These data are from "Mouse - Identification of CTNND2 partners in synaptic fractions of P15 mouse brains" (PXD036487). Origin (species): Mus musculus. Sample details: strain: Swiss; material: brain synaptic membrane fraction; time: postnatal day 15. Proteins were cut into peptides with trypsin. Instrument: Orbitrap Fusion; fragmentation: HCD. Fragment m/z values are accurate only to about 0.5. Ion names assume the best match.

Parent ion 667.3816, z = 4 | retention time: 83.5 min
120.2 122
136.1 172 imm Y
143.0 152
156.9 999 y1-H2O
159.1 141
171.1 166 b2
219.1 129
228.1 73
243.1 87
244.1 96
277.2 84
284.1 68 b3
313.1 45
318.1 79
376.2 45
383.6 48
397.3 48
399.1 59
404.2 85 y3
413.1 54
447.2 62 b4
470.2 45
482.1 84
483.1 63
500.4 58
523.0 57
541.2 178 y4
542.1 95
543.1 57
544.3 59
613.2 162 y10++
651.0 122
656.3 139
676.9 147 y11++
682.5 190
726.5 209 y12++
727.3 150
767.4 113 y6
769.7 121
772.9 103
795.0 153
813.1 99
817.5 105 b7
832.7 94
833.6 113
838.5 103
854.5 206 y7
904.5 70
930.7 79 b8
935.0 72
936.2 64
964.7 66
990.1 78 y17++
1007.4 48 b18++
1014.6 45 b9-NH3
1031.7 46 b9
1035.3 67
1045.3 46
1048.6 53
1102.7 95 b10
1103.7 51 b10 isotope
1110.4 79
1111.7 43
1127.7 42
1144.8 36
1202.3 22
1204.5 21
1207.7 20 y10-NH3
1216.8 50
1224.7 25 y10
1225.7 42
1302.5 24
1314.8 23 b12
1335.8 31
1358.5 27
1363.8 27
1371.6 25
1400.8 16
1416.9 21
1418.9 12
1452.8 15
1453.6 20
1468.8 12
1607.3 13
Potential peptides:
* AVLYLKELTAIVQNQQSLIHTQR (prob. 0.99)
Modified residues: none
Elemental formula: C119H200N34O35
Theoretical neutral mass: 2665.4915 Da
Error: +2.2 ppm
Intensity explained: 43%
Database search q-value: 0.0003
Source protein: IQ motif and SEC7 domain-containing protein 3 (Iqsec3, Q3TES0)
Organism: Mus musculus